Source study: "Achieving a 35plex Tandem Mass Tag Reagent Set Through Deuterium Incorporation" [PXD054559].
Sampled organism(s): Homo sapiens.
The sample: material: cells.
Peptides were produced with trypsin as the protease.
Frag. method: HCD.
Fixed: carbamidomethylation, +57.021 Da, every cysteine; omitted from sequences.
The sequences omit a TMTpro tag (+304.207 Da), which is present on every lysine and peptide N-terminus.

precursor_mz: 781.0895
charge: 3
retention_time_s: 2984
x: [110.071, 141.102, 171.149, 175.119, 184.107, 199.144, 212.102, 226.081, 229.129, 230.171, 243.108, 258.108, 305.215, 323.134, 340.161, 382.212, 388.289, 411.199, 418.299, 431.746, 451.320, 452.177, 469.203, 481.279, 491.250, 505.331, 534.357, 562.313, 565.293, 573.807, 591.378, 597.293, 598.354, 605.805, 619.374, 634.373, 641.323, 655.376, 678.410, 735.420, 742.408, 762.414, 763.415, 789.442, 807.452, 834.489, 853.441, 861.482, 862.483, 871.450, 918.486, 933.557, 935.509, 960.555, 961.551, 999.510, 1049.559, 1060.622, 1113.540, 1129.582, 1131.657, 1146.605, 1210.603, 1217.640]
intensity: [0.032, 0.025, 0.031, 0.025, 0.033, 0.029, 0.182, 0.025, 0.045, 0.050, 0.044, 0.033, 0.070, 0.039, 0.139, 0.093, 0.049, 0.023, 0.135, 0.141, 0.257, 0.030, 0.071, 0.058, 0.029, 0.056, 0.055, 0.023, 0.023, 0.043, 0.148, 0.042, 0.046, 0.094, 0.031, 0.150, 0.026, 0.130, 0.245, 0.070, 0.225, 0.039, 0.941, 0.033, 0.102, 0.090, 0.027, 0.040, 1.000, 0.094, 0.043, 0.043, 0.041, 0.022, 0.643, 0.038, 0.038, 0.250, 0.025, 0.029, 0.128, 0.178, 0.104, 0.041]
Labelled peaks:
y1: 451.320
y2: 598.354
y3: 655.376
y4: 742.408
y5: 871.450
y6: 999.510
y8: 1210.603
y8^2: 605.805
y9^2: 641.323
b1: 418.299
b2: 505.331
b3: 634.373
b4: 763.415
b5: 862.483
b6: 961.551
b7: 1060.622
b8: 1131.657
y2-CH4SO: 534.357
y3-CH4SO: 591.378
y4-CH4SO: 678.410
y5-CH4SO: 807.452
y5-H2O: 853.441
y6-CH4SO: 935.509
y6-H2O^2: 491.250
y7-CH4SO: 1049.559
y8-CH4SO: 1146.605
y8-CH4SO^2: 573.807
y8-NH3^2: 597.293
y9-CH4SO: 1217.640
a4: 735.420
a5: 834.489
a6: 933.557
int. VV-CO: 171.149
int. PN-CO: 184.107
int. VV: 199.144
int. PN: 212.102
int. NQ: 243.108
int. QE: 258.108
int. PNQ: 340.161
int. APNQ: 411.199
int. PNQE: 469.203
intact tag: 305.215
Plausible peptides:
#1 LSEEVVVAPNQESGM(ox)K (confident, 99%)
Share of listed intensity explained: 87%; Bonds covered: 14 of 15; From protein: Zinc finger CCCH domain-containing protein 14 (ZC3H14, Q6PJT7); Position in protein: 474-489; Protein's organism: Homo sapiens; Order not shown by the fragments: P9-N10